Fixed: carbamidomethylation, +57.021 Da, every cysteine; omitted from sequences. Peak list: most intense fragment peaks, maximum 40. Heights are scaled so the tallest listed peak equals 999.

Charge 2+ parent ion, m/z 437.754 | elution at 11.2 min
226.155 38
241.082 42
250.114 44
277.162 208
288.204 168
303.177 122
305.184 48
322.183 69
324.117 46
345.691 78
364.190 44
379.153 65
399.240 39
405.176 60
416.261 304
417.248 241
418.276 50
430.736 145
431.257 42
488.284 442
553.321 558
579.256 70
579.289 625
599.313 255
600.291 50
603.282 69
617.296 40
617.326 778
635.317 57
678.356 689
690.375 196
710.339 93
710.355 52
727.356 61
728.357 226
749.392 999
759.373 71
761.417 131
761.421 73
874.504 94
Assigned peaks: 288.204 = y2+, 416.261 = y4+, 553.321 = y5+, 277.162 = y5++, 690.375 = y6+, 345.691 = y6++, 761.417 = y7+, 322.183 = b3+, 399.240 = y4-NH3+
Plausible peptides:
- LAHHGALR (prob. 98%)
Formula: C38H63N15O9 | Calculated monoisotopic mass: 873.4933 Da | Explained intensity: 23% | From protein: Adenylosuccinate synthetase (purA, B8H3C9) | Position in protein: 164-171 | Organism: Caulobacter vibrioides | Neutral mass: 873.493 Da | Termini: one end was not made by the enzyme | Order taken from the database: G5-A6, L7-R8

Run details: Sample from Caulobacter vibrioides NA1000. The sample: strain: NA1000; medium: PYE. Proteins were cut into peptides with trypsin. The measurements were made on timsTOF Pro.